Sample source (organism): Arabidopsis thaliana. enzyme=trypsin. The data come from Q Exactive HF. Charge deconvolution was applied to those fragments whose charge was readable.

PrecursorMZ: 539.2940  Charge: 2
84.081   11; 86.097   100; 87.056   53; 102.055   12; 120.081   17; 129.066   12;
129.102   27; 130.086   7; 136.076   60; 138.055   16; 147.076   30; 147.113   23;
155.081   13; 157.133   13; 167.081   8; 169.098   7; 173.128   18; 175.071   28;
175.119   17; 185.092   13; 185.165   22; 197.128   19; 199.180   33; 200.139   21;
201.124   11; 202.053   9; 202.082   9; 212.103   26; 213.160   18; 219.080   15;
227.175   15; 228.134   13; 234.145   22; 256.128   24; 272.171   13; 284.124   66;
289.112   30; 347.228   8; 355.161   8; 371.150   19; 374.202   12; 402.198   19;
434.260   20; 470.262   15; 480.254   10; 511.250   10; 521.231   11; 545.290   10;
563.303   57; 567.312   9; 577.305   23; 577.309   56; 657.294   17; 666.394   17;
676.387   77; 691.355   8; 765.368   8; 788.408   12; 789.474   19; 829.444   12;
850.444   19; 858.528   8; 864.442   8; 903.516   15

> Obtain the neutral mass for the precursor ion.
Neutral mass: 1076.573 Da; formula: (m/z − 1.00728) × 2.

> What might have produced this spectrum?
SSNLIESLSK
Confidence in the match: 0.99

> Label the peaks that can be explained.
147.11,y1
234.15,y2
347.23,y3
434.26,y4
563.30,y5
676.39,y6
789.47,y7
903.52,y8
175.07,b2
289.11,b3
402.20,b4
129.10,y1-H2O
130.09,y1-NH3
545.29,y5-H2O
147.08,a2
374.20,a4
470.26,int NLIE
84.08,Imm-K-NH3
86.10,Imm-L/I
87.06,Imm-N
102.06,Imm-E

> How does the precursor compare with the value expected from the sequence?
theoretical_mz=539.2930; error=+1.9 ppm.

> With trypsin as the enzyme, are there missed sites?
The peptide contains none.